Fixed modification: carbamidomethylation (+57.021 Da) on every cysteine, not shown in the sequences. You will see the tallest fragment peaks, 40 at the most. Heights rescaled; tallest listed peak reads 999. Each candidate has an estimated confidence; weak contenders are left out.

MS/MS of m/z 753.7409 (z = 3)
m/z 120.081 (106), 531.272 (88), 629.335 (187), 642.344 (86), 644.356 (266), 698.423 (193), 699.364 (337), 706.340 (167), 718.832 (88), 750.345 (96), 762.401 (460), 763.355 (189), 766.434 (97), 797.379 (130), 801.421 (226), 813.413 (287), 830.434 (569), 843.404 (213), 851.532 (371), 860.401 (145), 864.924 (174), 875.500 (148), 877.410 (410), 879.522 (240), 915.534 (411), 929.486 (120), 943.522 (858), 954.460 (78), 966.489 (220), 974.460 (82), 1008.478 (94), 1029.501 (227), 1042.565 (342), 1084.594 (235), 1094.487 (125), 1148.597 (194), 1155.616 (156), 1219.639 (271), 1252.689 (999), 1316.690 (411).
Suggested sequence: RVM(ox)QLWLPAGDTLLEM(ox)VVR
How sure: 0.90
Modified residues: oxidation on M3 and oxidation on M16
Molecular formula: C100H167N27O28S2
Precursor error: +4.1 ppm
Matched intensity: 46%
Bond coverage: 7 of 18
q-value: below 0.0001
Source protein: Elongation factor 2, putative (BN1205_043820, B6KID3)
Protein's organism: Toxoplasma gondii
Measured neutral mass: 2258.201 Da
Order not fixed by the main ion series: R1-Q4, G10-T12, L13-R19
Peak labels: 875.500 y7, 1148.597 y10 +GDT, 1219.639 y11 +A, 1316.690 y12 +P, 531.272 b4, 644.356 b5 +L, 830.434 b6 +W, 943.522 b7 +L, 698.423 y6-CH4SO, 1252.689 y12-CH4SO, 766.434 b6-CH4SO, 813.413 b6-NH3, 879.522 b7-CH4SO

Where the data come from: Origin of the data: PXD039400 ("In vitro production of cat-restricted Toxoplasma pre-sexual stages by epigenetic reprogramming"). Species listed for the study: Homo sapiens and Toxoplasma gondii RH. Sample conditions: strain: RH AP2XII-1 mAID / AP2XI-2 mAID; material: infected human foreskin fibroblast cells; genotype: AP2XII-1 and AP2XI-2 conditional double knockdown (auxin-inducible degron); treatment: indole-3-acetic acid (AP2 depletion); time: 48 h; medium: DMEM with 10% fetal bovine serum. Proteolytic enzyme: trypsin. The spectra were recorded on Q Exactive HF.